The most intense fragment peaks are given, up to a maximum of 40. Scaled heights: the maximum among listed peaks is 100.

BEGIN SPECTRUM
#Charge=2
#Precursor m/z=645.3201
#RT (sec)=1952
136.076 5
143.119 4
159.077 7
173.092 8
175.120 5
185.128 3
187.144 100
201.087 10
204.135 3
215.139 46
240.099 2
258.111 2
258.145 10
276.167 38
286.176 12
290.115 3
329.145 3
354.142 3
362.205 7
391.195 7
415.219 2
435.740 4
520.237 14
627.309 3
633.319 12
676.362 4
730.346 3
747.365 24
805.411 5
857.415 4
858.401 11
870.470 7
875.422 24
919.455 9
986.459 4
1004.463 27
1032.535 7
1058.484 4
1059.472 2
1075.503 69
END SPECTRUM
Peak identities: {"a2": 187.144, "y9": 1075.503, "b2": 215.139, "y2": 276.167, "y8": 1004.463, "y6": 747.365, "y7": 875.422, "y4": 520.237, "y5": 633.319, "b3": 286.176, "y7-17": 858.401, "int. AE": 201.087, "int. AE-28": 173.092, "y3": 391.195, "y1": 175.120, "y9-17": 1058.484, "y7-18": 857.415, "y8-18": 986.459, "int. LA": 185.128, "int. AEQ": 329.145, "b4": 415.219, "int. EQ-18": 240.099, "int. EQ": 258.111}
Candidates, best first: {"TLAEQNLEDTR": "99%"}
Modifications: none | Precursor mass error: -0.2 ppm | Bond coverage: 9 of 10 | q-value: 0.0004 | Protein: Golgin subfamily A member 1 (GOLGA1, Q92805) | Position in protein: 325-335 | Taxon: Homo sapiens | Precursor neutral mass: 1288.626 Da
Looks chimeric with: TGVLNENTVSAGK/2 at m/z 645.34, with b2 159.077, y2 204.135, b3 258.145, y4 362.205, y7 676.362, y8 805.411, y9 919.455, y10 1032.535

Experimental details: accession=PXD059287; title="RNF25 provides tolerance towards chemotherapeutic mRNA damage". Sampled organism(s): Homo sapiens. Recorded for this sample: strain: HAP1; material: cells; dose: 5 µM; time: 4 hours; extract: diGly (ubiquitin remnant) peptide enrichment. Proteolysis: trypsin. The instrument in this experiment was Q Exactive Plus; ions were fragmented by HCD.